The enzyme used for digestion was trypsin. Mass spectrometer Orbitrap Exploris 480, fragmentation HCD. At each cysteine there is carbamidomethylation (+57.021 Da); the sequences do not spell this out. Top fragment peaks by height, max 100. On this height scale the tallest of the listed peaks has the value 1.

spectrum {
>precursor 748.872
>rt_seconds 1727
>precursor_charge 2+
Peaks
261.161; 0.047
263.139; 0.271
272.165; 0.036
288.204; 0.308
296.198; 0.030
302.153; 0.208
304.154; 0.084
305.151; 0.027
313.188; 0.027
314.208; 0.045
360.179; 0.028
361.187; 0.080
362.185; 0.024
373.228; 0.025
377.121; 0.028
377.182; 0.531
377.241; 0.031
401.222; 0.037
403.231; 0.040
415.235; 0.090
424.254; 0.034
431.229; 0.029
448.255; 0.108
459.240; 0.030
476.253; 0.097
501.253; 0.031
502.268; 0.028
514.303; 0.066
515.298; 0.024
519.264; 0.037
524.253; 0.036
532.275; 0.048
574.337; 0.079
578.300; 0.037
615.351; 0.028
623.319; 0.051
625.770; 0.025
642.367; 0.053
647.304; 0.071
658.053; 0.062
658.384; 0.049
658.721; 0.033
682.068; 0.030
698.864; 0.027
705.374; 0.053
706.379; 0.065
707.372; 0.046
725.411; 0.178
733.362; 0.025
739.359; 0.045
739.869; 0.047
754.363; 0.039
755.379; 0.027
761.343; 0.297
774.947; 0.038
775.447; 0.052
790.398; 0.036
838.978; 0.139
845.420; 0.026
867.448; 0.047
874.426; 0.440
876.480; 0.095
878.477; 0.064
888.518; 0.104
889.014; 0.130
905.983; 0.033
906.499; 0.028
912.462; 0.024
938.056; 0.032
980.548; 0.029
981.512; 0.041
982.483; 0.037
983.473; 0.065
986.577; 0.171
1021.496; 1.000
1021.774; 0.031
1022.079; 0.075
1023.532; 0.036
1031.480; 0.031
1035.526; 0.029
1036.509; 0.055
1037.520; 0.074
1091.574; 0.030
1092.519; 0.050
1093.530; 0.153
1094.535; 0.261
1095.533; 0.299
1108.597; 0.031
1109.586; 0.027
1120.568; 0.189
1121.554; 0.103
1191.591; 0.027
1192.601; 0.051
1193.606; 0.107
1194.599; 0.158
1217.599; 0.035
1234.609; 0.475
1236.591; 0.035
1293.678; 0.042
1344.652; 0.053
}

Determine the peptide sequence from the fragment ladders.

A neutral mass of 1495.729 Da follows from the precursor at m/z 748.872 with charge 2+.

y series from the C-terminal end, starting value H2O + H+ (19.018):
y2 288.204: +269.186 = a gap that could be L/I + R
y3 403.231: +115.027 = D
y4 532.275: +129.044 = E
y5 647.304: +115.029 = D
y6 761.343: +114.039 = N
y7 874.426: +113.083 = L/I
y8 1021.496: +147.070 = F
y9 1120.568: +99.072 = V
y10 1234.609: +114.041 = N
MH+ - last y ion: 262.13 = a gap that could be V + Y

Series: b; read from: N-terminus; start: a proton (1.007):
b2 263.139: +262.132 = a gap that could be V + Y
b3 377.182: +114.043 = N
b4 476.253: +99.071 = V
b5 623.319: +147.066 = F

These singly charged ions give only part of the sequence: <gap 262.132>NVFLNDED<gap 269.186>. Any L could be I.

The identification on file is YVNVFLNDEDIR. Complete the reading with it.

- YV: calculated 262.132, observed 262.132
- IR: calculated 269.185, observed 269.186
The whole peptide comes to 1495.731 Da, against 1495.729 measured.

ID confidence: 99%
Labelled peaks: int. FL (261.161) | b2 (263.139) | y2 (288.204) | int. VNV (313.188) | int. NVF (361.187) | b3 (377.182) | y3 (403.231) | a4 (448.255) | b4 (476.253) | y4 (532.275) | b5 (623.319) | y5 (647.304) | precursor-H2O++ (739.869) | y6 (761.343) | y7 (874.426) | y8 (1021.496) | y9 (1120.568) | y10 (1234.609)